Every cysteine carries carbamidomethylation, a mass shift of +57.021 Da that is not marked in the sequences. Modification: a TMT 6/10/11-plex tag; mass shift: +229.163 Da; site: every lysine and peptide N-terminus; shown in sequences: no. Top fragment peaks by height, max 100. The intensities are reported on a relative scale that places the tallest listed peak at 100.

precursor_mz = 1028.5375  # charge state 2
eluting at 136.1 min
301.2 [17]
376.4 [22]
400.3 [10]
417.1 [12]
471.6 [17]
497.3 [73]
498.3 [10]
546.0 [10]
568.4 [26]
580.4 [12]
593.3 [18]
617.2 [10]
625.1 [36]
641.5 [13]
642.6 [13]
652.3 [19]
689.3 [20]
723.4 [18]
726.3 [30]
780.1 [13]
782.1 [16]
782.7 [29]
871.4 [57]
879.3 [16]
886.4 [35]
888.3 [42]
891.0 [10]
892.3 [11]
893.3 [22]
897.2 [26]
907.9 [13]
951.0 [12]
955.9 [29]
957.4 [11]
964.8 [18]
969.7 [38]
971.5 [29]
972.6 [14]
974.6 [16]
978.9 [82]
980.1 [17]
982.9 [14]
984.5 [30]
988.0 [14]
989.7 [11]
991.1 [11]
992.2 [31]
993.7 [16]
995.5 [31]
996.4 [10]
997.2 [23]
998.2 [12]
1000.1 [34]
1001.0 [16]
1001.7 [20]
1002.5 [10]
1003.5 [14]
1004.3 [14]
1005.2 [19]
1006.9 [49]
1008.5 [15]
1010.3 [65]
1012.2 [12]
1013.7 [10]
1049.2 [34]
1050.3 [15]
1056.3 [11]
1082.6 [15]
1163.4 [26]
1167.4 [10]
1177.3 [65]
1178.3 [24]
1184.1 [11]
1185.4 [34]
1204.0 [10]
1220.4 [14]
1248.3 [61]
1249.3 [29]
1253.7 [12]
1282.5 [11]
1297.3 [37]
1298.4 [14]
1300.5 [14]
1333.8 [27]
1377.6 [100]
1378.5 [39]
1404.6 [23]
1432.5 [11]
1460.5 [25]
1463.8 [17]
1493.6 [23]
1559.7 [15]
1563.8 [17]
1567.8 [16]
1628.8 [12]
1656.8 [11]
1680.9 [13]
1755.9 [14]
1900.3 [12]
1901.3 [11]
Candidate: AYEYDEYGLAYIK (confidence 99%)
Modifications: only the fixed ones | Chemical formula: C92[13C]8H144N16[15N]2O28 | Monoisotopic mass: 2055.0607 Da | Mass error: -0.1 ppm | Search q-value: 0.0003 | Species: Homo sapiens | Observed mass: 2055.060 Da
Matched peaks: 652.3 y3; 723.4 y4; 893.3 y6; 1056.3 y7; 1185.4 y8; 1300.5 y9; 1463.8 y10; 301.2 b1; 871.4 b5; 1000.1 b6; 1163.4 b7; 1220.4 b8; 1404.6 b10; 1282.5 y9-H2O; 593.3 y8^2 or b3; 1001.0 b6 13C

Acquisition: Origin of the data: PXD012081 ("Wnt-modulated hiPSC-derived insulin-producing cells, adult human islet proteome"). Sample: Homo sapiens. The peptides result from digestion with trypsin. Instrument and fragmentation method: Orbitrap Fusion, CID. Fragment tolerance: 0.5 m/z.